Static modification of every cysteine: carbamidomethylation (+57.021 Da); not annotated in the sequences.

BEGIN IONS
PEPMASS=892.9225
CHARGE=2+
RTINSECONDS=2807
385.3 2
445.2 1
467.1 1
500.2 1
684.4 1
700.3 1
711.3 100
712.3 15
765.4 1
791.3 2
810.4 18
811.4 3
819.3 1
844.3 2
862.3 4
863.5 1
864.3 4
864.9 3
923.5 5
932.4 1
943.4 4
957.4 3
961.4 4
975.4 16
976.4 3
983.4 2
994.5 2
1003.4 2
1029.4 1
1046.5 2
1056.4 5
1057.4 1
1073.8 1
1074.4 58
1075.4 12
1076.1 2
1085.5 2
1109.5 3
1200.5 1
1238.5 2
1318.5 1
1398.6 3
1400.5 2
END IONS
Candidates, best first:
* AALMCEDALVPFYER (confidence 99%)
Modified residues: only the fixed ones; Chemical formula: C79H121N19O24S2; Mass error: +1.7 ppm; Intensity explained: 86%; Bond coverage: 7 of 14; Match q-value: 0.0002; Observed mass: 1783.830 Da; Residues whose order the peaks leave open: A1-M4, C5-E6, P11-F12, Y13-R15
Fragment matches:
* 711.3 = y5+
* 810.4 = y6+
* 923.5 = y7+
* 994.5 = y8+
* 1109.5 = y9+
* 1398.6 = y11+
* 791.3 = b7+
* 862.3 = b8+
* 975.4 = b9+
* 1074.4 = b10+
* 1318.5 = b12+
* 844.3 = b8-H2O+
* 957.4 = b9-H2O+
* 1056.4 = b10-H2O+
* 1046.5 = a10+
* 712.3 = y5+ isotope
* 811.4 = y6+ isotope
* 863.5 = b8+ isotope
* 1057.4 = b10-H2O+ isotope
* 1075.4 = b10+ isotope

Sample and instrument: Sample details: run type: standard; material: synthetic tryptic peptide pool. Spectra were recorded on Orbitrap Fusion ETD using CID fragmentation. Expect fragment mass errors of up to 0.5 m/z. Source: synthetic peptides.